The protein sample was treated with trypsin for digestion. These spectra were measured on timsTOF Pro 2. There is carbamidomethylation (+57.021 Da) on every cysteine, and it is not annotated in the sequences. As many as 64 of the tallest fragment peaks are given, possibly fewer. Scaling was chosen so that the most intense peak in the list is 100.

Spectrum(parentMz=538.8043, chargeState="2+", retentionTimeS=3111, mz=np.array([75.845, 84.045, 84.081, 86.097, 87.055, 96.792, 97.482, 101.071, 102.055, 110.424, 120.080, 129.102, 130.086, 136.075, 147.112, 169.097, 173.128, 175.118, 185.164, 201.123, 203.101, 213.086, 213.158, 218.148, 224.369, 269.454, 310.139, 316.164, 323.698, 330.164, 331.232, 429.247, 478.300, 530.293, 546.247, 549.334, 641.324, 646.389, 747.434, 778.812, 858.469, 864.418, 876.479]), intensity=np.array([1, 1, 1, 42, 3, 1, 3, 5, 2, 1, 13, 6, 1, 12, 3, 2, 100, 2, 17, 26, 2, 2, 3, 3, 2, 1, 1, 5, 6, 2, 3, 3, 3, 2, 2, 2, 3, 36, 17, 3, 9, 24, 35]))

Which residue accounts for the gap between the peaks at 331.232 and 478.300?
Between the peaks lies a gap of 147.068, matching phenylalanine (F), for which the residue mass is 147.068.

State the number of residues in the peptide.
Peptide length = 10 residues.

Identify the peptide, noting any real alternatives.
* SLETPAFLAK | 0.99

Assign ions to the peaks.
- 147.11: y1
- 218.15: y2
- 331.23: y3
- 478.30: y4
- 549.33: y5
- 646.39: y6
- 323.70: y6++
- 747.43: y7
- 876.48: y8
- 201.12: b2
- 330.16: b3
- 129.10: y1-H2O
- 130.09: y1-NH3
- 858.47: y8-H2O
- 173.13: a2
- 169.10: int PA
- 316.16: int PAF
- 429.25: int PAFL
- 84.05: imm. E-H2O
- 84.08: imm. K-NH3
- 86.10: imm. L/I
- 102.06: imm. E
- 120.08: imm. F

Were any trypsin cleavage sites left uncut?
Zero.

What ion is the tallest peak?
m/z 173.128, ion a2, the first 2 residues (SL), charge 1+, minus CO.

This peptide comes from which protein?
Uncharacterized protein (GSPATT00008760001, A0CNF1), residues 37 to 46.

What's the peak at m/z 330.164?
m/z 330.164: b3, the first 3 residues (SLE), charge 1+.